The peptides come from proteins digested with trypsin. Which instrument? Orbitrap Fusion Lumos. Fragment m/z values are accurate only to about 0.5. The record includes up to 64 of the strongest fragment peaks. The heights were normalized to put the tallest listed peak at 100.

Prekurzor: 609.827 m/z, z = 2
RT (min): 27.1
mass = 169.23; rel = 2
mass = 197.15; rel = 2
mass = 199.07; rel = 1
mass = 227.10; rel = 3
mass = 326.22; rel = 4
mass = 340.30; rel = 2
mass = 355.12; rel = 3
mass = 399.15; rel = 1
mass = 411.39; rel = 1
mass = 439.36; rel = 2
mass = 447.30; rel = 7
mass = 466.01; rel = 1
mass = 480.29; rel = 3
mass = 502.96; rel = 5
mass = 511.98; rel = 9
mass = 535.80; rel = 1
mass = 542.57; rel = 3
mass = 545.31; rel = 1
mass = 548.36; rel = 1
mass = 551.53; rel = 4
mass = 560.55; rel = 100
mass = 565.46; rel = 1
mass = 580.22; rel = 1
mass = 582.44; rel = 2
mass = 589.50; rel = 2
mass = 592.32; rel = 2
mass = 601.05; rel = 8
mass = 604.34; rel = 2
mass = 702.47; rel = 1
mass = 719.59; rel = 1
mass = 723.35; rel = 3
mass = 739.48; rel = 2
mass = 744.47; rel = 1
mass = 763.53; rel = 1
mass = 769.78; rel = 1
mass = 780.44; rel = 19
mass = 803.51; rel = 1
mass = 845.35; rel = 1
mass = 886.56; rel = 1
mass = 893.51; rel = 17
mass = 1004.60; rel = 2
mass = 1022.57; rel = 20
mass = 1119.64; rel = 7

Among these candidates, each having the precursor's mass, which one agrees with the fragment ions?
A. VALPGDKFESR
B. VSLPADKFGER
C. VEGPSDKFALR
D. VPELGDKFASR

Option D. b and y ions that find a matching peak: 2 for A, 3 for B, 3 for C and 14 for D.

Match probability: 99%
Annotated peaks: y10²⁺ (560.55) | y9 (1022.57) | y7 (780.44) | y8 (893.51) | y9²⁺ (511.98) | parent-H2O²⁺ (601.05) | y10 (1119.64) | y8²⁺ (447.30) | y9-H2O²⁺ (502.96) | b3 (326.22) | y10-H2O²⁺ (551.53) | y6 (723.35) | y4 (480.29) | b2 (197.15) | a2 (169.23) | b7 (739.48)